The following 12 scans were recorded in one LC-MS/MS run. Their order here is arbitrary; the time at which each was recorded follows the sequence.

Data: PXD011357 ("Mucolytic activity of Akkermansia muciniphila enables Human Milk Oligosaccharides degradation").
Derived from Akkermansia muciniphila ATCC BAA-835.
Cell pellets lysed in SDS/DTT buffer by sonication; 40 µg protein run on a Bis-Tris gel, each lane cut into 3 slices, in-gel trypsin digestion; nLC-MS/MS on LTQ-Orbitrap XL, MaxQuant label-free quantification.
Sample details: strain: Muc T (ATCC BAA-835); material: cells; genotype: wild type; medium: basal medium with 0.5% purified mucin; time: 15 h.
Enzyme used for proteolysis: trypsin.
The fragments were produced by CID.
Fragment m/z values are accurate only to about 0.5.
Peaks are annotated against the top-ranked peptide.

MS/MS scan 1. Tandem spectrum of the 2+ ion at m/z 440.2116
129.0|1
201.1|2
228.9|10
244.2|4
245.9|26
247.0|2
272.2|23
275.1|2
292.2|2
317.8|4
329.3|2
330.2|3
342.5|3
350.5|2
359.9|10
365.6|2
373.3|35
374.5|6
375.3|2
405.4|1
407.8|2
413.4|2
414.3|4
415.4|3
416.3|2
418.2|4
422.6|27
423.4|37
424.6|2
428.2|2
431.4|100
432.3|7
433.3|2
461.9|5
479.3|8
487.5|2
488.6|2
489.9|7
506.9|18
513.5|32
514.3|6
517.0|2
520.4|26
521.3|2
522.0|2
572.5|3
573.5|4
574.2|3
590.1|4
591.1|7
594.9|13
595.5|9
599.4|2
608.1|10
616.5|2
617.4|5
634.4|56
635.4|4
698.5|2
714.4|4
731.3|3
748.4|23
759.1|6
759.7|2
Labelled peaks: 272.2: y2+ +PR, 373.3: y3+ +T, 520.4: y4+ +F, 634.4: y5+ +N, 748.4: y6+ +N, 245.9: b2+ +MN, 359.9: b3+ +N, 608.1: b5+ +FT, 617.4: y5-NH3+, 731.3: y6-NH3+, 228.9: b2-NH3+, 590.1: b5-H2O+, 479.3: a4+, 431.4: prec-H2O++, 521.3: y4+ isotope, 635.4: y5+ isotope
Potential peptides: {"MNNFTPR": "confident, 99%"}
Elution time: 15.1 minutes

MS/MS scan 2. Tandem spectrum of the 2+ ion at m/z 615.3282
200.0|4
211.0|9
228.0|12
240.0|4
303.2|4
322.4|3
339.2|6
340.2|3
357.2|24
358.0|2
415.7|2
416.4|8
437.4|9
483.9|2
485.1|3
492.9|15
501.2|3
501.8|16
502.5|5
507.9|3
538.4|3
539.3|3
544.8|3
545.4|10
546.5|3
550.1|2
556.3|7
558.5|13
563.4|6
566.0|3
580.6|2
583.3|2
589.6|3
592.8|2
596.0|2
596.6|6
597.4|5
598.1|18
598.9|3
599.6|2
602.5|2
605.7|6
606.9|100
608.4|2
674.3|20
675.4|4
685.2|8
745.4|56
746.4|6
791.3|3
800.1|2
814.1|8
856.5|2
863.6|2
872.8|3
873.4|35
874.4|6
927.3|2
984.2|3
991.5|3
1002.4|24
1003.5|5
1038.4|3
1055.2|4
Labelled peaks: 303.2: y2+ +QR, 416.4: y3+ +L, 545.4: y4+ +E, 674.3: y5+ +E, 745.4: y6+ +A, 873.4: y7+ +K, 437.4: y7++, 1002.4: y8+ +E, 501.8: y8++, 558.5: y9++ +L, 228.0: b2+ +NL, 357.2: b3+ +E, 485.1: b4+ +K, 556.3: b5+ +A, 856.5: y7-NH3+, 492.9: y8-H2O++, 211.0: b2-NH3+, 339.2: b3-H2O+, 538.4: b5-H2O+, 1038.4: b9-NH3+, 546.5: y4+ isotope, 675.4: y5+ isotope, 746.4: y6+ isotope, 874.4: y7+ isotope, 1003.5: y8+ isotope
Potential peptides: {"NLEKAEELQR": "confident, 99%"}
Elution time: 14.1 minutes

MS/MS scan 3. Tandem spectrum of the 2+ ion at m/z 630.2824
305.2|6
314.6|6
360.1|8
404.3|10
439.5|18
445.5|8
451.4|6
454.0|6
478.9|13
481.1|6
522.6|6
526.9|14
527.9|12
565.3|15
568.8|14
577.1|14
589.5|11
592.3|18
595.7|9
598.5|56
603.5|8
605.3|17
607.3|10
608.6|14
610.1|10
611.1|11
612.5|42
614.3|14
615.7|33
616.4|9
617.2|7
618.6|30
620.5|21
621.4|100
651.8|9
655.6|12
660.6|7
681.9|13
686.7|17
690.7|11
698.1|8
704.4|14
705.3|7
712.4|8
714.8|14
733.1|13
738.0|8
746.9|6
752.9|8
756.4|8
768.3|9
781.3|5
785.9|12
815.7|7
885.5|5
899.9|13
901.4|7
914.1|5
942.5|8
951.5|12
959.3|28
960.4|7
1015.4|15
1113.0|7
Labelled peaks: 756.4: y7+, 1015.4: y10+ +DGS, 360.1: b3+ +M[+15.9949]PD, 605.3: b6+ +GST, 733.1: b7+ +Q, 959.3: b9+ +PE, 942.5: b9-NH3+, 621.4: prec-H2O++, 960.4: b9+ isotope
Potential peptides: {"M[+15.9949]PDGSTQPEPGK": "confident, 99%"}
Elution time: 7.8 minutes

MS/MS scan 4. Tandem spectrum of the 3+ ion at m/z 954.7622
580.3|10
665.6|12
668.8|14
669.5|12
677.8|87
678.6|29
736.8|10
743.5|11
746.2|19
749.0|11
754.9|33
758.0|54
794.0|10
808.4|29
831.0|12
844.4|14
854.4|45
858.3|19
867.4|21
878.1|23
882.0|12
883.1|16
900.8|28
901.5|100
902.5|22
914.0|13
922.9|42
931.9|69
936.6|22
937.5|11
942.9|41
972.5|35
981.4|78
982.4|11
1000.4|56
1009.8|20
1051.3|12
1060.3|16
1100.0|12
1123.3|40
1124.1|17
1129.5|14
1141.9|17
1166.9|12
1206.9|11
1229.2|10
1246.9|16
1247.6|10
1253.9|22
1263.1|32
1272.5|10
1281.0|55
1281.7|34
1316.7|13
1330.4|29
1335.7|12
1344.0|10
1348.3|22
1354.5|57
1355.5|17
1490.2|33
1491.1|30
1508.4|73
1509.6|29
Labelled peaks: 580.3: y4+, 844.4: y6+ +TY, 901.5: y7+ +G, 1000.4: y8+ +V, 1129.5: y9+ +E, 1354.5: y11+ +PQ, 677.8: y11++, 758.0: y12++ +C[+57.0215], 808.4: y13++ +T, 882.0: y14++ +F, 1123.3: y18++, 1166.9: y19++ +S, 1281.0: y21++ +PM, 854.4: y21+++, 1316.7: y22++ +A, 878.1: y22+++, 1348.3: b12+, 1508.4: b13+ +C[+57.0215], 754.9: b13++, 931.9: b16++ +PQE, 981.4: b17++ +V, 1009.8: b18++ +G, 1060.3: b19++ +T, 1141.9: b20++ +Y, 1206.9: b21++ +E, 1263.1: b22++ +I, 858.3: b15-H2O++, 922.9: b16-H2O++, 972.5: b17-H2O++, 1335.7: b23-H2O++, 867.4: b15++ or b8-H2O+, 902.5: y7+ isotope, 1355.5: y11+ isotope, 1509.6: b13+ isotope
Potential peptides: {"ETAPMSMHQSFTC[+57.0215]PQEVGTYEIYR": "confident, 99%"}
Elution time: 33.2 minutes

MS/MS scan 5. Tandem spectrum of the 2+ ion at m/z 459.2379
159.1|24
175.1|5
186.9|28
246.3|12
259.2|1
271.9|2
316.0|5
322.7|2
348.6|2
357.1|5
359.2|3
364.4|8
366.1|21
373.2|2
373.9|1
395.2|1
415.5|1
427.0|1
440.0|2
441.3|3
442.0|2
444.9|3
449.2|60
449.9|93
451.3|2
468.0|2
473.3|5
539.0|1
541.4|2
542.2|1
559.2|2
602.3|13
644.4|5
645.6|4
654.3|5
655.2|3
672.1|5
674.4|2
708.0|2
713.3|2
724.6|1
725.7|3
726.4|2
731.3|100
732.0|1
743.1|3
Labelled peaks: 175.1: y1+ +R, 246.3: y2+ +A, 359.2: y3+ +L, 473.3: y4+ +N, 602.3: y5+ +E, 731.3: y6+ +E, 366.1: y6++, 186.9: b2+ +SV, 316.0: b3+ +E, 444.9: b4+ +E, 559.2: b5+ +N, 672.1: b6+ +L, 713.3: y6-H2O+, 654.3: b6-H2O+, 159.1: a2+, 449.9: prec-H2O++
Potential peptides: {"SVEENLAR": "confident, 99%"}
Elution time: 13.7 minutes

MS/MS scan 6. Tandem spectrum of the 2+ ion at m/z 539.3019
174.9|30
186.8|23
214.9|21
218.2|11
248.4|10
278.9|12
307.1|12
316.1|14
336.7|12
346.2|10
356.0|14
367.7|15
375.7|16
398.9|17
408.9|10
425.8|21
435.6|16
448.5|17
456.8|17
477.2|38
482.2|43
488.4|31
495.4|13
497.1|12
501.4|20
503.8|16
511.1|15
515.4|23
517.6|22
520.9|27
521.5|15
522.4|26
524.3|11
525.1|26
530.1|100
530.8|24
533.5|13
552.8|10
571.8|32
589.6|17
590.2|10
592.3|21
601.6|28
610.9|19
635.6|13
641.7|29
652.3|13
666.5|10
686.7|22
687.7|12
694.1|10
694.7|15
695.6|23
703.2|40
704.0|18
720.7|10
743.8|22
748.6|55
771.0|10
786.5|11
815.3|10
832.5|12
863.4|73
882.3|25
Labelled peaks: 174.9: y1+ +R, 488.4: y4+ +LEA, 748.6: y6+ +FI, 863.4: y7+ +D, 214.9: b2+ +TL, 477.2: b4+ +DF, 590.2: b5+ +I, 703.2: b6+ +L, 832.5: b7+ +E, 530.1: prec-H2O++, 704.0: b6+ isotope
Potential peptides: {"TLDFILEAR": "confident, 99%"}
Elution time: 40.0 minutes

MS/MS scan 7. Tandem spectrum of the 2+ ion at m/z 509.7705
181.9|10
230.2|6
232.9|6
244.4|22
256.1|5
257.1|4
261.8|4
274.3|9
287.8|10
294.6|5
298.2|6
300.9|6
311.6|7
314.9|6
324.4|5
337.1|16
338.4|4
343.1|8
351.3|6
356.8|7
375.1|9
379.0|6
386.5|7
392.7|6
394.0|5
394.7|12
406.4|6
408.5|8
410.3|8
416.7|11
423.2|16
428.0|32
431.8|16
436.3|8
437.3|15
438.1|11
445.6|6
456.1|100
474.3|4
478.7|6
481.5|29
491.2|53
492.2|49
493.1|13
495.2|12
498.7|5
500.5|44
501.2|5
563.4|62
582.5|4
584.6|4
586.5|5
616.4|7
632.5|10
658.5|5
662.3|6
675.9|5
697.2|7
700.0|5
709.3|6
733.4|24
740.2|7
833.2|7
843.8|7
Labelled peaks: 563.4: y5+, 733.4: y7+ +GL, 416.7: y8++ +V, 343.1: b4+, 456.1: b5+ +L, 500.5: prec-H2O++
Potential peptides: {"ADVGLPFGSR": "confident, 99%"}
Elution time: 29.6 minutes

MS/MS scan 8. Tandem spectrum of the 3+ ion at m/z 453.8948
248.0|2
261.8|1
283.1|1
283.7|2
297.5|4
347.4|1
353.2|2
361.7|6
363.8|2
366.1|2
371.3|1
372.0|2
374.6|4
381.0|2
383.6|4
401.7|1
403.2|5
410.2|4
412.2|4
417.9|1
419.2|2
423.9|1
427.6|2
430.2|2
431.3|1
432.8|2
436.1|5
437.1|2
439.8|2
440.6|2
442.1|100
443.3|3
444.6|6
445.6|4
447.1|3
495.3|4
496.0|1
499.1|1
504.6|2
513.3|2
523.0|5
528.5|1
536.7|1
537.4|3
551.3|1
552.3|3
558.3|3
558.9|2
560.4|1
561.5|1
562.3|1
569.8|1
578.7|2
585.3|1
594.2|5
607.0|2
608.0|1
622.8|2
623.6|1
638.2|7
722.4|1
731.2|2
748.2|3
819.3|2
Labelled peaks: 436.1: y4+, 638.2: y6+ +TT, 383.6: y7++ +Q, 594.2: b6+, 297.5: b6++, 361.7: b7++ +Q, 412.2: b8++ +T, 578.7: b11++ +TTM, 437.1: y4+ isotope
Potential peptides: {"THNVAAQTTTMGK": "confident, 99%"}
Elution time: 10.0 minutes

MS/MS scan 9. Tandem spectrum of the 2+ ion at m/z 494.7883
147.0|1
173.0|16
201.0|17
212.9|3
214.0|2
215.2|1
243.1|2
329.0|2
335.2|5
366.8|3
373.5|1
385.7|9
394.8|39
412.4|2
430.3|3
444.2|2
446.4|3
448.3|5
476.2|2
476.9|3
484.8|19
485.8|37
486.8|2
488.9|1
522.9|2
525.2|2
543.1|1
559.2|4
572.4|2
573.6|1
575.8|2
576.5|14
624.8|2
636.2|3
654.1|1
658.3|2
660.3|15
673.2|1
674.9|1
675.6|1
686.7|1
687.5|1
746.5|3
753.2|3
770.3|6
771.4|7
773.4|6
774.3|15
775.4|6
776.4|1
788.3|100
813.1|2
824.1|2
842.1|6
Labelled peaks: 147.0: y1+ +K, 559.2: y5+, 660.3: y6+ +T, 788.3: y7+ +Q, 394.8: y7++, 444.2: y8++ +V, 201.0: b2+ +TV, 329.0: b3+ +Q, 543.1: b5+ +TL, 243.1: y2-NH3+, 770.3: y7-H2O+, 771.4: y7-NH3+, 385.7: y7-H2O++, 525.2: b5-H2O+, 173.0: a2+, 485.8: prec-H2O++
Potential peptides: {"TVQTLDALK": "confident, 99%"}
Elution time: 22.3 minutes

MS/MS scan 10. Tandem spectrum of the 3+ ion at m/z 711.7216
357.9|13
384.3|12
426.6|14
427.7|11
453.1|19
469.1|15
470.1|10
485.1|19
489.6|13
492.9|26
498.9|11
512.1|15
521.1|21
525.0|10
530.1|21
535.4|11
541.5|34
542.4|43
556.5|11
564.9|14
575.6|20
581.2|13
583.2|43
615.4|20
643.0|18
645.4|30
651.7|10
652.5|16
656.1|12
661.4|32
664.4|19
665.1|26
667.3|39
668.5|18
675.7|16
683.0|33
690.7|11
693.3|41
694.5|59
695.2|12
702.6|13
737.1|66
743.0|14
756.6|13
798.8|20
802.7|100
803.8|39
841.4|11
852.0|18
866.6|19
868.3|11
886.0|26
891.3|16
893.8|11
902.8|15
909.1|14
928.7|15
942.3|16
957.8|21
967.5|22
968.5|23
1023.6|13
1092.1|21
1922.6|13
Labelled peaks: 541.5: y9++, 737.1: y13++, 802.7: y14++ +M, 535.4: y14+++, 852.0: y15++ +V, 902.8: y16++ +T, 967.5: y17++ +E, 1023.6: y18++ +L, 683.0: y18+++, 530.1: b5+, 661.4: b6+ +M, 583.2: b11++, 675.7: b13++ +VS, 384.3: y3-NH3+
Potential peptides: {"SLETVMGDFAIVSREPIIR": "confident, 99%"}
Elution time: 51.3 minutes

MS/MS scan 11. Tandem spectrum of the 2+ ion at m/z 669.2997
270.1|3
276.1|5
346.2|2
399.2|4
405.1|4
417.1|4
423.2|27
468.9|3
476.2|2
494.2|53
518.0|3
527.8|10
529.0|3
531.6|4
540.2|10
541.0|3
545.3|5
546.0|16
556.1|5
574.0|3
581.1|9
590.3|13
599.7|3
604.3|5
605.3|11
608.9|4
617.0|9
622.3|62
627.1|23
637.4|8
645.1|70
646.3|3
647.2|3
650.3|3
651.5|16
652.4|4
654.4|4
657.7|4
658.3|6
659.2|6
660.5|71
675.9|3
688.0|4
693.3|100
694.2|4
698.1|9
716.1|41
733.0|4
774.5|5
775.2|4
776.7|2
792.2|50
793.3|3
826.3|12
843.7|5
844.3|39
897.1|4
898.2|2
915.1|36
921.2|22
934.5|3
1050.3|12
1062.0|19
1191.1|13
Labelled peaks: 276.1: y2+ +EK, 423.2: y3+ +M[+15.9949], 494.2: y4+ +A, 622.3: y5+ +Q, 693.3: y6+ +A, 792.2: y7+ +V, 921.2: y8+ +E, 1050.3: y9+ +E, 590.3: y10++ +E, 417.1: b4+, 546.0: b5+ +E, 645.1: b6+ +V, 716.1: b7+ +A, 844.3: b8+ +Q, 915.1: b9+ +A, 1062.0: b10+ +M[+15.9949], 1191.1: b11+ +E, 405.1: y3-H2O+, 476.2: y4-H2O+, 775.2: y7-NH3+, 581.1: y10-H2O++, 270.1: b3-H2O+, 527.8: b5-H2O+, 627.1: b6-H2O+, 698.1: b7-H2O+, 826.3: b8-H2O+, 518.0: a5+, 617.0: a6+, 660.5: prec-H2O++, 529.0: b5-H2O+ isotope, 694.2: y6+ isotope, 793.3: y7+ isotope
Potential peptides: {"ASEEEVAQAM[+15.9949]EK": "confident, 99%"}
Elution time: 11.2 minutes

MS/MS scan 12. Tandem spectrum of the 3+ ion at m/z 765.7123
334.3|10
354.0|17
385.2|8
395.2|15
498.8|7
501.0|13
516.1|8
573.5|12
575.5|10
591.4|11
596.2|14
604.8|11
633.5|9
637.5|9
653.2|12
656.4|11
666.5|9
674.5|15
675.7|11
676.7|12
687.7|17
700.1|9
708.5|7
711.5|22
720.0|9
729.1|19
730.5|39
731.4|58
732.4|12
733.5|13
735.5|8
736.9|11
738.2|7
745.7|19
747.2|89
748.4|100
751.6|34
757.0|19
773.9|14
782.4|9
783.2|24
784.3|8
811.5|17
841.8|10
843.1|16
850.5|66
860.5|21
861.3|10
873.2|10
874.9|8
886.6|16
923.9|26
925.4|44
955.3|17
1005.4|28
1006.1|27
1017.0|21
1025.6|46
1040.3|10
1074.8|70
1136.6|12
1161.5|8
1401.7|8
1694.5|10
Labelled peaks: 575.5: y5+, 674.5: y6+ +V, 731.4: y7+ +G, 850.5: y16++, 923.9: y17++ +F, 1005.4: y18++ +Y, 708.5: y19+++ +L, 596.2: b5+, 747.2: b13++, 783.2: b14++ +A, 811.5: b15++ +G, 925.4: b17++ +VE, 1025.6: b19++ +EA, 1074.8: b20++ +V, 656.4: y6-H2O+, 738.2: b13-H2O++, 773.9: b14-H2O++, 732.4: y7+ isotope
Potential peptides: {"ATLYFPAREEDEAAGVEEAVK": "confident, 99%"}
Elution time: 32.4 minutes